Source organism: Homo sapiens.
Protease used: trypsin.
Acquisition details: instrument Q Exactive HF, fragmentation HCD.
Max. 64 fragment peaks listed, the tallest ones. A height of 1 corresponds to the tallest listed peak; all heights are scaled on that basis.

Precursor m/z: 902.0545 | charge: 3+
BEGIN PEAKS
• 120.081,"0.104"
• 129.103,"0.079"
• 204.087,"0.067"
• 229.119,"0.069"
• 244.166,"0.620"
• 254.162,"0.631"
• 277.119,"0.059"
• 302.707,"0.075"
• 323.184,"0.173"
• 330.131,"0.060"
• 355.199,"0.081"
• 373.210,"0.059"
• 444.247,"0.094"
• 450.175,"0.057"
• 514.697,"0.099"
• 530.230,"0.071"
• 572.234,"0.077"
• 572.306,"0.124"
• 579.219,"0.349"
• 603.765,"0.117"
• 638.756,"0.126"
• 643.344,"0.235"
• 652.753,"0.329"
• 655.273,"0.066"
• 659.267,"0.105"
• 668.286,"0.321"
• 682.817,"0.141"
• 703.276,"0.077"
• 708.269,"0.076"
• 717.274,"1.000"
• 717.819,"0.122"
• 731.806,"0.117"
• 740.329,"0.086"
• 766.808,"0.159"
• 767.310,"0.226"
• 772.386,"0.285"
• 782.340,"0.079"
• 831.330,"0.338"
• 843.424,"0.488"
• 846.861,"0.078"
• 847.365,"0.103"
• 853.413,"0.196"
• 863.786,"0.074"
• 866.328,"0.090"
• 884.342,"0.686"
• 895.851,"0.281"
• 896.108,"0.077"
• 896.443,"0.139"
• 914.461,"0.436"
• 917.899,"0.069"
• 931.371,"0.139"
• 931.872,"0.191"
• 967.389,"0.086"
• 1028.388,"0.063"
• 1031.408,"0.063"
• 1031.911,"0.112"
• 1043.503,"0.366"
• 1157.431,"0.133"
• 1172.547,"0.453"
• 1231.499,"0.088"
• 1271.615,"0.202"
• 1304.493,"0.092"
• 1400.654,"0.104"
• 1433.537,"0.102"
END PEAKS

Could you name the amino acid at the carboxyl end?
Lysine (K).

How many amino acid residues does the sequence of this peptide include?
Length: 23 residues.

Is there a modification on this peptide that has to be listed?
Reportable modification: yes; phosphorylation on S3.

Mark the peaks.
m/z 120.081: immonium F
m/z 129.103: y1-H2O
m/z 229.119: EV internal
m/z 244.166: y2
m/z 254.162: b2
m/z 277.119: EF internal
m/z 323.184: b3-H3PO4
m/z 330.131: EEA internal
m/z 355.199: y3-H2O
m/z 373.210: y3
m/z 444.247: y4
m/z 450.175: b7 2+
m/z 514.697: b8 2+
m/z 530.230: b9-H3PO4 2+
m/z 572.306: y5
m/z 579.219: b9 2+
m/z 603.765: b10-H3PO4 2+
m/z 643.344: y6
m/z 652.753: b10 2+
m/z 655.273: b5
m/z 668.286: b11-H3PO4 2+
m/z 708.269: b11-H2O 2+
m/z 717.274: b11 2+
m/z 717.819: b12-H3PO4 2+
m/z 766.808: b12 2+
m/z 767.310: b12 2+ iso1
m/z 772.386: y7
m/z 782.340: b13-H3PO4 2+
m/z 831.330: b13 2+
m/z 843.424: y8
m/z 846.861: b14-H3PO4 2+
m/z 847.365: b14-H3PO4 2+ iso1
m/z 895.851: b14 2+
m/z 896.443: y9-H2O
m/z 914.461: y9
m/z 917.899: b16-H3PO4 2+
m/z 931.371: b15 2+
m/z 931.872: b15 2+ iso1
m/z 1028.388: b8
m/z 1031.408: b17 2+
m/z 1031.911: b17 2+ iso1
m/z 1043.503: y10
m/z 1157.431: b9
m/z 1172.547: y11
m/z 1271.615: y12
m/z 1304.493: b10
m/z 1400.654: y13
m/z 1433.537: b11

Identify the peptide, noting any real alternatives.
1. RPS[Phospho]PHDEEEFEVEEAAEAQAEPK: 98%

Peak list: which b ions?
b2, b5, b7, b8, b9, b10, b11, b12, b13, b14, b15 and b17.